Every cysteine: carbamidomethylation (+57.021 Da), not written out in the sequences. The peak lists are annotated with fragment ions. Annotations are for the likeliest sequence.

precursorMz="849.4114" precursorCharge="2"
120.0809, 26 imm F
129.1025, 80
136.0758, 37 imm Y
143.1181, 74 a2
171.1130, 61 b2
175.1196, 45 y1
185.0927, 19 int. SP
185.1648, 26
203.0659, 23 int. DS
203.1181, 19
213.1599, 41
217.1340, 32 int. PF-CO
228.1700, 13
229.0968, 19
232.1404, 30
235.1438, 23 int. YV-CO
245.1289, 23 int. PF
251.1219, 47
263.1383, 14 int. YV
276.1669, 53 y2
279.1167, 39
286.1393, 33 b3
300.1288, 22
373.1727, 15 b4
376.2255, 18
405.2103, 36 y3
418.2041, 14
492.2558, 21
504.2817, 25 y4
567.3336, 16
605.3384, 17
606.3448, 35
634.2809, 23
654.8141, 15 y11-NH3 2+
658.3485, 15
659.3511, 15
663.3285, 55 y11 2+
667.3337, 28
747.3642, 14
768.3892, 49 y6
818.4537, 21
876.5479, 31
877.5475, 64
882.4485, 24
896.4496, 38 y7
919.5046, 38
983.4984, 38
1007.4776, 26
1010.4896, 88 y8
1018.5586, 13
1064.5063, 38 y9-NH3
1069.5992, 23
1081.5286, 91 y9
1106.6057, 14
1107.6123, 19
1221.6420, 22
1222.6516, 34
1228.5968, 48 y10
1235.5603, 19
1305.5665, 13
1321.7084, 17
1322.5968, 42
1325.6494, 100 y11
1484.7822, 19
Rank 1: GLDSPFANQTYVETR (prob. 99%)
Formula: C74H112N20O26
Theoretical neutral mass: 1696.8057 Da
Precursor mass error: +1.5 ppm
Matched intensity: 51%
Cleavages seen: 12 of 14
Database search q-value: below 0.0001
Taxon: Frankia alni
Neutral mass: 1696.808 Da
Stretches of unproven order: G1-L2, T10-Y11

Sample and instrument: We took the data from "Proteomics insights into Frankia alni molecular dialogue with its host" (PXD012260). Organism of origin: Frankia alni ACN14a. Experimental condition: strain: ACN14a. Protein digestion was performed with trypsin. Source instrument: Q Exactive.